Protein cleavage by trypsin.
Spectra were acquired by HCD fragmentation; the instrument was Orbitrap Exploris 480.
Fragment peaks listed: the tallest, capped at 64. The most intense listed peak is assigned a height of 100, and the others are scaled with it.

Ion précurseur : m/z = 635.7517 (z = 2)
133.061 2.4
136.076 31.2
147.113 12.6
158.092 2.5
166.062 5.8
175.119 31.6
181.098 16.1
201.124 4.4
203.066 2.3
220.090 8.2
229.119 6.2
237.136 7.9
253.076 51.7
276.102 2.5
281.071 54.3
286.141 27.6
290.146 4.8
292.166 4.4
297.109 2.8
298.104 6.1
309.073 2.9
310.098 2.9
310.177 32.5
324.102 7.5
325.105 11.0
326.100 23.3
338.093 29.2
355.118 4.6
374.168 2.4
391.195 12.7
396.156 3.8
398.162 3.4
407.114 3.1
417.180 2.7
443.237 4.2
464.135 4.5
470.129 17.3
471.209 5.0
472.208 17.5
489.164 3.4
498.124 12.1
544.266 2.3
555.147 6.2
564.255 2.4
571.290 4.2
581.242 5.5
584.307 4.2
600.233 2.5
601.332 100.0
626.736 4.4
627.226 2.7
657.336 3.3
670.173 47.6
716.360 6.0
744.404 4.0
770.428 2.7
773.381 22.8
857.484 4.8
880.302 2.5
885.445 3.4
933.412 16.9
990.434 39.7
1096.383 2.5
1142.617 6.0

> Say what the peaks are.
y1 = 175.119, y2 = 290.146, y3 = 391.195, y5 = 601.332, y6 = 716.360, y7 = 773.381, y8 = 933.412, y9 = 990.434, y10 2+ = 564.255, b2 = 281.071, b3 = 338.093, b4 = 498.124, b5 = 555.147, b6 = 670.173, b8 = 880.302, b10 = 1096.383, y1-NH3 = 158.092, y3-NH3 = 374.168, y5-NH3 = 584.307, y5-H2O 2+ = 292.166, a2 = 253.076, a3 = 310.098, a4 = 470.129, int. HGC[Carbamidomethyl] = 355.118

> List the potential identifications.
C[Pyro-carbamidomethyl]HGC[Carbamidomethyl]GDPITDR
Reliability: 90%

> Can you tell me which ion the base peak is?
m/z 601.332 = y5; the last 5 residues (PITDR), charge 1+.

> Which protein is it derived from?
LIM zinc-binding domain-containing protein (A0A8R2QXF8), residues 70 to 80; it is shared, with other genes numbering 1.

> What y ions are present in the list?
y1, y2, y3, y5, y6, y7, y8, y9 and y10.